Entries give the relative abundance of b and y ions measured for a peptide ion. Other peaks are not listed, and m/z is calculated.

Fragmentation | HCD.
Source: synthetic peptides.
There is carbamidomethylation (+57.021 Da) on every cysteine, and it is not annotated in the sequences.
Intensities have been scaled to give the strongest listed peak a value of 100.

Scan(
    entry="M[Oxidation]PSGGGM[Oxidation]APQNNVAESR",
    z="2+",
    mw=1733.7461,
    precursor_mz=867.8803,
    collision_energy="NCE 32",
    masses=[175.1190, 245.0954, 262.1510, 332.1275, 389.1489, 391.1936, 446.1704, 459.2254, 462.2307, 503.1919, 507.7518, 543.2703, 561.2991, 616.7880, 645.2988, 650.2272, 673.8095, 675.3420, 702.3203, 721.2643, 745.8362, 789.3849, 794.3626, 917.4435, 946.3757, 1014.4963, 1060.4187, 1085.5334, 1232.5688, 1273.5300, 1289.5903, 1346.6117, 1403.6332, 1473.6097, 1490.6653, 1587.7180],
    heights=[5, 18, 21, 5, 2, 12, 3, 1, 27, 4, 13, 3, 8, 1, 1, 3, 1, 9, 2, 8, 2, 13, 14, 6, 1, 100, 1, 26, 3, 1, 4, 5, 11, 1, 6, 1],
    annotation=["y1", "b2", "y2", "b3", "b4", "y3", "b5", "y8 2+", "y4", "b6", "y9 2+", "y10 2+", "y5", "y11 2+", "y12 2+", "b7", "y13 2+", "y6", "y14 2+", "b8", "y15 2+", "y7", "y16 2+", "y8", "b10", "y9", "b11", "y10", "y11", "b13", "y12", "y13", "y14", "b15", "y15", "y16"]
)

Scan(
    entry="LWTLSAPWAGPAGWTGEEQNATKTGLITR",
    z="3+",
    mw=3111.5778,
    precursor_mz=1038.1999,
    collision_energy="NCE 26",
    masses=[175.1190, 276.1666, 300.1707, 389.2507, 401.2183, 514.3024, 559.3562, 601.3344, 660.4039, 672.3715, 759.3995, 809.9234, 889.5466, 902.9630, 931.4738, 1015.5187, 1026.5408, 1044.0294, 1074.6266, 1079.5480, 1172.5876, 1202.6852, 1221.1140, 1256.6326, 1300.1486, 1331.7278, 1356.6907, 1407.2145, 1517.7919, 1618.8395],
    heights=[4, 3, 26, 3, 24, 5, 3, 5, 6, 15, 2, 5, 3, 3, 4, 14, 4, 39, 2, 17, 4, 2, 100, 15, 14, 3, 3, 4, 2, 3],
    annotation=["y1", "y2", "b2", "y3", "b3", "b4", "y5", "b5", "y6", "b6", "y14 2+", "y15 2+", "y8", "y16 2+", "y17 2+", "y19 2+", "b9", "y20 2+", "y10", "y21 2+", "y22 2+", "y11", "y23 2+", "y24 2+", "y25 2+", "y12", "y26 2+", "y27 2+", "y14", "y15"]
)

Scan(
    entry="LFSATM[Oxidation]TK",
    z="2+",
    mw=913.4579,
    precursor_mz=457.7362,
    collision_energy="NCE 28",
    masses=[147.1128, 248.1605, 261.1598, 284.1440, 327.6600, 348.1918, 395.1959, 401.1942, 496.2436, 567.2807, 654.3127, 801.3811],
    heights=[1, 3, 24, 1, 1, 3, 5, 4, 12, 12, 100, 19],
    annotation=["y1", "y2", "b2", "y5 2+", "y6 2+", "b3", "y3", "y7 2+", "y4", "y5", "y6", "y7"]
)

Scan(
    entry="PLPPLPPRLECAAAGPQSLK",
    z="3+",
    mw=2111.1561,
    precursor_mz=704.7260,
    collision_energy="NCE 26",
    masses=[147.1128, 211.1441, 260.1969, 308.1969, 347.2289, 405.2496, 518.3337, 572.3402, 629.3617, 700.3988, 749.3958, 771.4359, 797.9221, 854.4642, 902.9905, 951.5169, 1008.0590],
    heights=[3, 35, 1, 14, 1, 1, 1, 1, 6, 2, 4, 3, 51, 12, 69, 100, 1],
    annotation=["y1", "b2", "y2", "b3", "y3", "b4", "b5", "y5", "y6", "y7", "y14 2+", "y8", "y15 2+", "y16 2+", "y17 2+", "y18 2+", "y19 2+"]
)

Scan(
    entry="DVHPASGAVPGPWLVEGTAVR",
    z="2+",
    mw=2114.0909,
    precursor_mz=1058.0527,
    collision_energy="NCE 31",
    masses=[175.1190, 215.1026, 274.1874, 345.2245, 352.1616, 446.2722, 449.2143, 503.2936, 520.2514, 564.3140, 607.2834, 632.3362, 636.3120, 641.3511, 664.3049, 690.8853, 692.8541, 731.4046, 735.3420, 834.4105, 835.4203, 844.4887, 882.4756, 931.4632, 951.0051, 988.4847, 1000.5392, 1030.5680, 1127.6207, 1184.6422, 1271.6167, 1281.6949, 1380.7634, 1384.7008, 1451.8005, 1483.7692, 1508.8220, 1595.8540, 1612.8118, 1666.8911, 1763.9438],
    heights=[5, 1, 1, 1, 91, 1, 3, 13, 7, 1, 6, 5, 1, 4, 4, 1, 1, 4, 23, 29, 8, 2, 5, 1, 8, 1, 1, 1, 4, 5, 1, 100, 9, 1, 5, 1, 9, 10, 1, 6, 48],
    annotation=["y1", "b2", "y2", "y3", "b3", "y4", "b4", "y5", "b5", "y10 2+", "b6", "y6", "b13 2+", "y12 2+", "b7", "y13 2+", "b14 2+", "y7", "b8", "b9", "b17 2+", "y8", "y18 2+", "b10", "y19 2+", "b11", "y20 2+", "y9", "y10", "y11", "b13", "y12", "y13", "b14", "y14", "b15", "y15", "y16", "b16", "y17", "y18"]
)

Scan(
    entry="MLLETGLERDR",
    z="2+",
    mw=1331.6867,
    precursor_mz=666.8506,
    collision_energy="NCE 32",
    masses=[175.1190, 245.1318, 290.1459, 358.2159, 373.2012, 423.7250, 446.2470, 487.2585, 488.2463, 544.7884, 601.3304, 645.3276, 745.3951, 846.4428, 975.4854, 1043.5554, 1088.5695, 1158.5823],
    heights=[100, 71, 8, 16, 8, 59, 13, 9, 11, 33, 19, 17, 7, 10, 9, 6, 18, 56],
    annotation=["y1", "b2", "y2", "b3", "y6 2+", "y7 2+", "y3", "b4", "y8 2+", "y9 2+", "y10 2+", "b6", "y6", "y7", "y8", "b9", "y9", "b10"]
)

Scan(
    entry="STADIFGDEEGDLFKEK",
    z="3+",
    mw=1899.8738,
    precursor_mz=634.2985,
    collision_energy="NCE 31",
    masses=[147.1128, 189.0870, 260.1241, 276.1554, 375.1510, 404.2504, 418.7292, 483.2505, 488.2351, 547.7719, 551.3188, 605.2853, 633.7961, 664.4028, 707.3303, 763.8723, 779.4298, 821.3857, 836.4512, 856.9043, 907.4282, 965.4938, 1094.5364, 1209.5634, 1266.5848, 1413.6532],
    heights=[17, 37, 2, 9, 21, 12, 3, 3, 7, 5, 13, 6, 39, 9, 100, 26, 5, 42, 22, 60, 5, 15, 9, 9, 29, 10],
    annotation=["y1", "b2", "b3", "y2", "b4", "y3", "y7 2+", "y8 2+", "b5", "y9 2+", "y4", "y10 2+", "y11 2+", "y5", "y12 2+", "y13 2+", "y6", "y14 2+", "y7", "y15 2+", "y16 2+", "y8", "y9", "y10", "y11", "y12"]
)

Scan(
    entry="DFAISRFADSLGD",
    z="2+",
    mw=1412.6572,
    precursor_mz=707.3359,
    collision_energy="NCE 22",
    masses=[134.0448, 191.0663, 263.1026, 304.1503, 334.1397, 391.1823, 447.2238, 454.7349, 506.2093, 512.2484, 534.2559, 540.7697, 555.7643, 576.2882, 577.2464, 612.3064, 640.8171, 649.8224, 690.3569, 724.3148, 837.4254, 880.4159, 908.4625, 967.4479, 1023.4894, 1080.5320, 1110.5215, 1151.5691, 1223.6055, 1280.6270],
    heights=[12, 66, 53, 34, 100, 25, 29, 3, 28, 9, 9, 7, 71, 15, 11, 28, 44, 1, 24, 10, 13, 11, 52, 65, 35, 29, 74, 21, 36, 2],
    annotation=["y1", "y2", "b2", "y3", "b3", "y4", "b4", "b8 2+", "y5", "b9 2+", "b5", "y10 2+", "b10 2+", "y11 2+", "y6", "b11 2+", "b12 2+", "y12 2+", "b6", "y7", "b7", "y8", "b8", "y9", "b9", "y10", "b10", "y11", "b11", "b12"]
)

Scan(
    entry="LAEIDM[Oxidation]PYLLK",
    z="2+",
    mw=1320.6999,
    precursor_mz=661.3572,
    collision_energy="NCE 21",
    masses=[147.1128, 185.1284, 260.1969, 314.1711, 373.2809, 390.7198, 427.2551, 448.2333, 504.7754, 536.3442, 542.2820, 569.2966, 604.8152, 633.3970, 689.3174, 780.4324, 895.4594, 949.4335, 1008.5435, 1062.5176, 1137.5861, 1175.6017, 1208.6232],
    heights=[25, 87, 29, 91, 13, 1, 30, 5, 9, 2, 16, 68, 28, 56, 16, 28, 100, 5, 64, 12, 61, 12, 14],
    annotation=["y1", "b2", "y2", "b3", "y3", "y6 2+", "b4", "y7 2+", "y8 2+", "y4", "b5", "y9 2+", "y10 2+", "y5", "b6", "y6", "y7", "b8", "y8", "b9", "y9", "b10", "y10"]
)

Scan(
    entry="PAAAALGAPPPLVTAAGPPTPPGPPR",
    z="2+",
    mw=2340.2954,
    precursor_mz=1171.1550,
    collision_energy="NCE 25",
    masses=[175.1190, 272.1717, 311.1714, 369.2245, 382.2085, 552.3140, 620.3515, 623.3511, 720.4039, 721.3992, 811.4567, 817.4567, 818.4519, 915.5047, 972.5261, 1043.5632, 1114.6003, 1126.6619, 1215.6481, 1227.7096, 1314.7164, 1426.8053, 1427.8005, 1524.8533, 1621.9060, 1721.9585],
    heights=[1, 1, 1, 1, 1, 1, 9, 4, 100, 31, 17, 4, 3, 6, 6, 3, 3, 4, 6, 2, 1, 2, 3, 5, 64, 2],
    annotation=["y1", "y2", "b4", "y3", "b5", "b7", "y6", "b8", "b9", "y7", "y17 2+", "b10", "y8", "y9", "y10", "y11", "y12", "b13", "y13", "b14", "y14", "b17", "y15", "y16", "y17", "b20"]
)

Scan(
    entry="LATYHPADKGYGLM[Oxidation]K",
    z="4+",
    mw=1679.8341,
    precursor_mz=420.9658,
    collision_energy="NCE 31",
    masses=[147.1128, 185.1284, 294.1482, 406.7204, 411.5413, 464.2537, 499.5782, 499.7524, 523.2573, 548.2788, 616.8082, 627.3171, 684.3385, 698.3399, 748.8638, 1095.5503],
    heights=[43, 23, 10, 8, 21, 23, 19, 9, 18, 100, 26, 12, 22, 9, 9, 14],
    annotation=["y1", "b2", "y2", "y7 2+", "y11 3+", "y4", "y13 3+", "y9 2+", "y14 3+", "y10 2+", "y11 2+", "y5", "y6", "y12 2+", "y13 2+", "y10"]
)

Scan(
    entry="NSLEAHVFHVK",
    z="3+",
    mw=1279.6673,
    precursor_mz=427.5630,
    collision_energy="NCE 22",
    masses=[147.1128, 202.0822, 246.1812, 315.1663, 315.1921, 383.2401, 383.7216, 419.2401, 483.7614, 518.2540, 530.3085, 540.3035, 567.7881, 583.8195, 629.3770, 766.4359, 837.4730, 966.5156],
    heights=[6, 19, 5, 3, 1, 3, 8, 33, 70, 1, 10, 100, 1, 79, 9, 4, 3, 2],
    annotation=["y1", "b2", "y2", "b3", "y5 2+", "y3", "y6 2+", "y7 2+", "y8 2+", "b9 2+", "y4", "y9 2+", "b10 2+", "y10 2+", "y5", "y6", "y7", "y8"]
)

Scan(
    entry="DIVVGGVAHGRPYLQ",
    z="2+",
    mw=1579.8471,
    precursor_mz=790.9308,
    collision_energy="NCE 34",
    masses=[147.0764, 229.1183, 260.1605, 328.1867, 427.2551, 435.7327, 471.2512, 484.2766, 520.2766, 520.7855, 531.2961, 541.2980, 549.2961, 577.8069, 627.3411, 640.3665, 661.3542, 676.3777, 676.8753, 711.4036, 717.8962, 733.3992, 848.4625, 870.4581, 941.4952, 1040.5636, 1061.5851, 1097.5851, 1154.6066, 1253.6749, 1321.7012, 1352.7433],
    heights=[8, 100, 5, 72, 6, 9, 8, 3, 8, 2, 1, 11, 8, 22, 30, 3, 4, 4, 18, 2, 4, 37, 3, 37, 47, 8, 5, 20, 85, 39, 1, 6],
    annotation=["y1", "b2", "y2", "b3", "b4", "y7 2+", "y8 2+", "b5", "y4", "y9 2+", "b11 2+", "b6", "y10 2+", "y11 2+", "y12 2+", "b7", "b13 2+", "y5", "y13 2+", "b8", "b14 2+", "y6", "b9", "y7", "y8", "y9", "b11", "y10", "y11", "y12", "b13", "y13"]
)